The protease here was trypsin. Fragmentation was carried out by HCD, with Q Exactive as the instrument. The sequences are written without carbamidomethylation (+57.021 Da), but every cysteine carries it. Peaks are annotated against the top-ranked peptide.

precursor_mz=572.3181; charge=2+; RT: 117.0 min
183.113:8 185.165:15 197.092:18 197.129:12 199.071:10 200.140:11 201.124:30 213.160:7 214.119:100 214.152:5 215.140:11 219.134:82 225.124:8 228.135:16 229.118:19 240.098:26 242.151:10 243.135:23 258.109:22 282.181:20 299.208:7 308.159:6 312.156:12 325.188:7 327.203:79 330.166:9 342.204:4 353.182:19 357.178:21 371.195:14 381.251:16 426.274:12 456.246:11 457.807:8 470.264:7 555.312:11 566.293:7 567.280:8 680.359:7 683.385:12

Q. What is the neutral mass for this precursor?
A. 1142.622 Da, which is the difference m/z − 1.00728 multiplied by 2.

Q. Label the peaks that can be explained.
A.
b(2)	214.119
y(2)	219.134
b(3)	327.203
y(2)-18	201.124
int. EQ-18	240.098
int. LE	243.135
int. EQ	258.109
int. VEQ	357.178
int. EQL-18	353.182
int. VE	229.118
b(2)-17	197.092
int. NL	228.135
int. LV-28	185.165
int. EQL	371.195
b(4)	426.274
int. LE-28	215.140
b(5)	555.312
int. NL-28	200.140
int. NLVE	456.246
int. QL	242.151
y(3)-18	330.166
int. LE-18	225.124
int. LV	213.160
int. LVEQ	470.264
a(3)	299.208
int. LVE	342.204

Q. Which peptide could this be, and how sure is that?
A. VNLVEQLESL - near certain, 99%

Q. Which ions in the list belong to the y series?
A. y2.

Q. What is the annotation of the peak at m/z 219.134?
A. m/z 219.134 is assigned as y(2), that is, the last 2 residues (SL), charge 1+.

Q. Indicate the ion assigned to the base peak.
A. The m/z 214.119 peak is b(2), meaning the first 2 residues (VN), charge 1+.